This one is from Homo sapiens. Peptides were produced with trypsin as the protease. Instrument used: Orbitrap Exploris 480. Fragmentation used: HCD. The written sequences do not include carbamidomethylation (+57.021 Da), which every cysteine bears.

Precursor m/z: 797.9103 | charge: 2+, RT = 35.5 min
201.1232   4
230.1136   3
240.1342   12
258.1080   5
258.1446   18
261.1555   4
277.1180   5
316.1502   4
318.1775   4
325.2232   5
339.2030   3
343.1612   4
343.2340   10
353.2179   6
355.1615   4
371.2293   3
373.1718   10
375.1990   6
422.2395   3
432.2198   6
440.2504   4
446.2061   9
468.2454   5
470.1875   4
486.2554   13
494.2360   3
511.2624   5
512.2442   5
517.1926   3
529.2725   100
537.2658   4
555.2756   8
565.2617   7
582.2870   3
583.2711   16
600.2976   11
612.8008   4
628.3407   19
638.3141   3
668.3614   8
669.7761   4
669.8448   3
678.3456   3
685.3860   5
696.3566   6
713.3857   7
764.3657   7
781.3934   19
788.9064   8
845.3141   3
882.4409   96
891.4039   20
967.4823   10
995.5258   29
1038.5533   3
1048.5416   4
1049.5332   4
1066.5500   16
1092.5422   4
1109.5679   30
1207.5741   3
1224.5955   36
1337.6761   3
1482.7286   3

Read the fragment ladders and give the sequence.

Precursor record: m/z 797.9103 | charge 2+ | neutral mass 1593.806 Da.

The y ions, taken from the C-terminus, build up from water plus a proton (19.018):
y2 261.1555: +242.1377 = maybe E + L/I, or K + N; order not shown
y3 318.1775: +57.0220 = G
y4 375.1990: +57.0215 = G
y5 432.2198: +57.0208 = G
y6 529.2725: +97.0527 = P
y7 628.3407: +99.0682 = V
y8 781.3934: +153.0527 = H(+15.99)
y9 882.4409: +101.0475 = T
y10 995.5258: +113.0849 = L/I
y11 1109.5679: +114.0421 = N
y12 1224.5955: +115.0276 = D
y13 1337.6761: +113.0806 = L/I
Step from the last y ion to MH+: 257.14 = maybe E + K, or R + T; order not shown

Here is the b series, read from the N-terminus and starting from a proton (1.007):
b? 258.1446: +257.1373 = maybe E + K, or R + T; order not shown
b? 371.2293: +113.0847 = L/I
b? 486.2554: +115.0261 = D
b? 600.2976: +114.0422 = N
b? 713.3857: +113.0881 = L/I
b? 967.4823: +254.0966 = residues left unassigned
b? 1066.5500: +99.0677 = V

What the steps support is [gap 257.1373]LDNLTH[+15.9949]VPGGG[gap 242.1377]; they leave the rest open. Leu and Ile weigh the same, so both are written L.

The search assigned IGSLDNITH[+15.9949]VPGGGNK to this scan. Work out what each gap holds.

The gap of 257.1373 is IGS, calculated 257.138.
The gap of 242.1377 is NK, calculated 242.138.
Peptide mass: 1593.811 Da (calculated).

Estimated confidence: good, 90%
Marked peaks: y6 = 529.2725, y9 = 882.4409, y12 = 1224.5955, y11 = 1109.5679, y10 = 995.5258, y8 = 781.3934, y7 = 628.3407, b3 = 258.1446, b10 = 1066.5500, b6-NH3 = 583.2711, b5 = 486.2554, b3-H2O = 240.1342, b6 = 600.2976, a4 = 343.2340, b9 = 967.4823, internal GSLD = 373.1718, precursor-H2O^2+ = 788.9064, b7 = 713.3857, y8-NH3 = 764.3657, b4-H2O = 353.2179, b7-NH3 = 696.3566, y4 = 375.1990, y5 = 432.2198, b5-H2O = 468.2454, y6-NH3 = 512.2442, a7 = 685.3860, internal LDN = 343.1612, y12^2+ = 612.8008, internal SL = 201.1232, y11-NH3 = 1092.5422, internal SLD = 316.1502, b10-NH3 = 1049.5332, y2 = 261.1555, y3 = 318.1775, b10-H2O = 1048.5416, b6-H2O = 582.2870, y13 = 1337.6761, a10 = 1038.5533, b4 = 371.2293, y12-NH3 = 1207.5741